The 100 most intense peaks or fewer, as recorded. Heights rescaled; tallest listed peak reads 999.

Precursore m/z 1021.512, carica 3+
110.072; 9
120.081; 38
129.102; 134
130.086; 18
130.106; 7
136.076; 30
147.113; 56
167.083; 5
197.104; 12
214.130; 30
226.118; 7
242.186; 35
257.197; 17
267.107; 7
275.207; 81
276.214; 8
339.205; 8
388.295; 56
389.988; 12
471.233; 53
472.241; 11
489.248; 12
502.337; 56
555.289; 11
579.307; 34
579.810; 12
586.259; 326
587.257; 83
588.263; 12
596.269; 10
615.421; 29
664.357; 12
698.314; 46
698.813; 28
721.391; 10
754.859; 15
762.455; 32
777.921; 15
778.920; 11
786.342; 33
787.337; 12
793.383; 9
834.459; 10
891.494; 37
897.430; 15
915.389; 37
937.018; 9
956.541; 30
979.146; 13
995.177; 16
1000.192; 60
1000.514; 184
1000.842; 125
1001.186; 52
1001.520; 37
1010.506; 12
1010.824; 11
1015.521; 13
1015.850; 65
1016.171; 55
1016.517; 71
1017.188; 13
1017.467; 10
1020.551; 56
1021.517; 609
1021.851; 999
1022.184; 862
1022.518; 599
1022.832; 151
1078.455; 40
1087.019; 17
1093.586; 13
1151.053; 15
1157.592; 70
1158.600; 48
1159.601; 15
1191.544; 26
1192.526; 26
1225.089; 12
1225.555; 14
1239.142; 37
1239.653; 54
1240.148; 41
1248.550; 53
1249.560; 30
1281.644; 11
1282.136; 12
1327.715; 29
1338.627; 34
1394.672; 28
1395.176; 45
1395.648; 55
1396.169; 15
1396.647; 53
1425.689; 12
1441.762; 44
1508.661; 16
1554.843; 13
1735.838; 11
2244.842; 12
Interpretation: GRQEDAEEYLGFILNGLHEEM(ox)LNLKK
Confidence: very high, 99%
Modified residues: oxidation on M21
Bond coverage: 20 of 25
Source protein: Ubiquitin carboxyl-terminal hydrolase 10 (USP10, Q14694)
Location: 519-544
Observed mass: 3061.514 Da
Order taken from the database: G1-R2, Q3-E4, A6-E7, G16-L17, H18-E19
Fragment assignments: 110.072 = imm. H, 120.081 = imm. F, 129.102 = y1-H2O, 130.086 = y1-NH3, 130.106 = y1-H2O 13C, 136.076 = imm. Y, 147.113 = y1, 197.104 = b2-NH3, 214.130 = b2, 242.186 = internal LK, 257.197 = y2-H2O, 275.207 = y2, 388.295 = y3, 471.233 = b4, 502.337 = y4, 579.307 = y9 2+, 579.810 = y9 2+ 13C, 586.259 = b5, 587.257 = b5 13C, 588.263 = b5 13C2, 596.269 = b10 2+, 615.421 = y5, 664.357 = y11 2+, 698.314 = b12 2+, 698.813 = b12 2+ 13C, 721.391 = y12 2+, 754.859 = b13 2+, 762.455 = y6, 777.921 = y13 2+, 786.342 = b7, 834.459 = y14 2+, 891.494 = y7, 915.389 = b8, 956.541 = y8-CH4SO, 1015.521 = p-H2O 3+, 1015.850 = p-NH3 3+, 1021.517 = p 3+, 1021.851 = p 3+ 13C, 1022.184 = p 3+ 13C2, 1022.518 = p 3+ 13C3, 1078.455 = b9, 1151.053 = b20 2+, 1157.592 = y9, 1158.600 = y9 13C, 1159.601 = y9 13C2, 1191.544 = b10, 1239.142 = y21 2+, 1239.653 = y21 2+ 13C, 1240.148 = y21 2+ 13C2, 1248.550 = b11, 1249.560 = b11 13C, 1327.715 = y11, 1394.672 = b24 2+, 1395.176 = b24 2+ 13C, 1441.762 = y12, 1554.843 = y13, 1735.838 = b15

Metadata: The sample material stems from Homo sapiens. Proteins were cut into peptides with trypsin. Fragmentation: HCD.